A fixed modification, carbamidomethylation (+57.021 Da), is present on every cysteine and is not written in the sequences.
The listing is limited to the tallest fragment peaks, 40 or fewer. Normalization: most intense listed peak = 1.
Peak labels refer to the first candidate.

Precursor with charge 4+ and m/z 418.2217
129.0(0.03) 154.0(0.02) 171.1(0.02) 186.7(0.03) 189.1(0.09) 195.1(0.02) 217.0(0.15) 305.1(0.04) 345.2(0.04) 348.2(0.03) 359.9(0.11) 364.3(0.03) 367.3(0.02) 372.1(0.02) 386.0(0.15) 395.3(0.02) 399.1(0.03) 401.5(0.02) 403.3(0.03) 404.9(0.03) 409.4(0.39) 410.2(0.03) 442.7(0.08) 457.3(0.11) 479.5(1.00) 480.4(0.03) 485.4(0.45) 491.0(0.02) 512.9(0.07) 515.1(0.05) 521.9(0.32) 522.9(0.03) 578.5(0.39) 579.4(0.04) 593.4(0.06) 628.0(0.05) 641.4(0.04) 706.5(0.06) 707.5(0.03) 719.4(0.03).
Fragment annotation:
  372.1 y(4)
  719.4 y(7)
  457.3 y(9)++
  521.9 y(10)++
  578.5 y(11)++
  386.0 y(11)+++
  485.4 y(14)+++
  217.0 b(2)
  345.2 b(3)
  515.1 b(5)
  189.1 a(2)
Plausible peptides:
- SEQAVIEGHPLHPGAK (confidence 90%)
PTMs: none; Formula: C73H116N22O23; Monoisotopic mass: 1668.8584 Da; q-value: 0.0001; Neutral mass: 1668.858 Da

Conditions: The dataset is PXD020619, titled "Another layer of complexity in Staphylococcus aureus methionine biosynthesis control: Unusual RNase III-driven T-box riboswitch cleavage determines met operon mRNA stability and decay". The sample was taken from Staphylococcus aureus subsp. aureus str. Newman. The sample: strain: Newman; material: cells; medium: chemically defined medium without methionine; treatment: methionine addition after methionine deprivation; dose: 10 mM methionine; time: 240 min after methionine addition; method: Orbitrap Elite, label-free. Proteolysis was carried out with trypsin. Precursor fragmentation: CID. Fragment masses are of low resolution, good to about 0.5 m/z.